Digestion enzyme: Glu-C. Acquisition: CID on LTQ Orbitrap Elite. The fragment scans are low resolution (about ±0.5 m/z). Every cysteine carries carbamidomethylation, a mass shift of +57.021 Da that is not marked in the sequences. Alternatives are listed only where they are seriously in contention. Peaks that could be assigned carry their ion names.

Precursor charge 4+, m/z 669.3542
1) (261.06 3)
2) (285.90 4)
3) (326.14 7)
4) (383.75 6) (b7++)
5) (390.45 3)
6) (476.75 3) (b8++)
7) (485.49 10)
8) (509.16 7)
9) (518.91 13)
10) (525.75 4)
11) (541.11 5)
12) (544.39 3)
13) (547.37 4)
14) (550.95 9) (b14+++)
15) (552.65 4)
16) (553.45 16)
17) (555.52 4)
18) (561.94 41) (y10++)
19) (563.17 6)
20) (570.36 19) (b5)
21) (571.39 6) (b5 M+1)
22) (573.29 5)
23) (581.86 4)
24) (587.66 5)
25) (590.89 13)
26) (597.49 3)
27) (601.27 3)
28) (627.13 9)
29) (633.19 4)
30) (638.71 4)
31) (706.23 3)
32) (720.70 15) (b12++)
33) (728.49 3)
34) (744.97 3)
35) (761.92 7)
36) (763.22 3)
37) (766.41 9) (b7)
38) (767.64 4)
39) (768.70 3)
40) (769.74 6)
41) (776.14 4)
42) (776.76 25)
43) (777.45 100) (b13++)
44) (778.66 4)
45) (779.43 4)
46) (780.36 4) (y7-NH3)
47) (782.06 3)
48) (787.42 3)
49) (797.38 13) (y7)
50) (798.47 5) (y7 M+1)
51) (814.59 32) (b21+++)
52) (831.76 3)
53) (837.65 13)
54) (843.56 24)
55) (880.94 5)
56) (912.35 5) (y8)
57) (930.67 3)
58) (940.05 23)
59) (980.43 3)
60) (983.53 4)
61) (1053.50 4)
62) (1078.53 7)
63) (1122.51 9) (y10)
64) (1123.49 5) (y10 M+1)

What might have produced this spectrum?
- RKAVDPVWKVPYLPLDPHDVNSE, 99%

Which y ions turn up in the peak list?
y7, y8 and y10.

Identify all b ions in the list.
b5, b7, b8, b12, b13, b14 and b21.